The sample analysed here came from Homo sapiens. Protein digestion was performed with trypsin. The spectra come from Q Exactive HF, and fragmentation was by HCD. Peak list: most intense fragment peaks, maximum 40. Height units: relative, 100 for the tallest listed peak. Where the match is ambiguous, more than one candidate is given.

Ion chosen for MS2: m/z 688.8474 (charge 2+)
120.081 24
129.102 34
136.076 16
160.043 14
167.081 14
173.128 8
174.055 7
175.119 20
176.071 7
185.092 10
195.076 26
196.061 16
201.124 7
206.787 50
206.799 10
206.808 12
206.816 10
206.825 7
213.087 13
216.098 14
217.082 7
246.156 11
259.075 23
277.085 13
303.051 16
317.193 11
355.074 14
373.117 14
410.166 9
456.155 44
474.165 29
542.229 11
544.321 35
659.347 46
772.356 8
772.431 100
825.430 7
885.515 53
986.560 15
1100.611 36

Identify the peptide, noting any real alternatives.
EM[Oxidation]NTILDNLAAR
Estimated confidence: 0.99
Alternatives: none in contention

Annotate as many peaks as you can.
175.119 → y1+
213.087 → b2-CH4SO+
216.098 → internal NT
246.156 → y2+
259.075 → b2-H2O+
277.085 → b2+
317.193 → y3+
373.117 → b3-H2O+
474.165 → b4-H2O+
544.321 → y5+
659.347 → y6+
772.431 → y7+
885.515 → y8+
986.560 → y9+
1100.611 → y10+

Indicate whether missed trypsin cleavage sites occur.
No.

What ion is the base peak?
The peak at m/z 772.431 belongs to y7+, i.e. the last 7 residues (LDNLAAR), charge 1+.

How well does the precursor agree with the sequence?
Error in ppm: +2.7 (calculated m/z 688.8456).

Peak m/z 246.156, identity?
m/z 246.156 is due to y2+, that is, the last 2 residues (AR), charge 1+.